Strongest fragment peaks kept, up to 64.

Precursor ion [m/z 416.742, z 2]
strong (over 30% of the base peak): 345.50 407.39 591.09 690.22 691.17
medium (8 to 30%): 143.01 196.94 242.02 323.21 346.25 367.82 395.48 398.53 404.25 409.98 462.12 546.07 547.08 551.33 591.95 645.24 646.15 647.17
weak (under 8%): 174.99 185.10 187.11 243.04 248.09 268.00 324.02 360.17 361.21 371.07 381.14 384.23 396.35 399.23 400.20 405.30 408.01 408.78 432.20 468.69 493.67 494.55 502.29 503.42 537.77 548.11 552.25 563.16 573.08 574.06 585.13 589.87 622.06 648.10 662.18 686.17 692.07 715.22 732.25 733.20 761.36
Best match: AAVETLTK
Certainty: 99%
Modified residues: none | Calculated mass: 831.4702 Da | Intensity explained: 48% | Backbone bonds with an ion: 6 of 7 | Source protein: Uncharacterized protein (KP509_13G070400, A0A8T2TJW9) | Observed mass: 831.469 Da | Order not shown by the fragments: T5-L6
Peak assignments: 143.01 is b2 | 242.02 is b3 | 248.09 is y2 | 345.50 is y6^2 | 371.07 is b4 | 407.39 is precursor-18^2 | 462.12 is y4 | 585.13 is b6 | 591.09 is y5 | 591.95 is y5 13C | 686.17 is b7 | 690.22 is y6 | 691.17 is y6 13C | 761.36 is y7

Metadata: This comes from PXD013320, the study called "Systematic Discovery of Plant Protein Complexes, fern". Organism of origin: Ceratopteris richardii. Sample details: run type: fraction series; material: frond extract; extract: native extract, size exclusion chromatography. Digestion was done with trypsin. Run on Orbitrap Fusion. Fragment masses are of low resolution, good to about 0.5 m/z.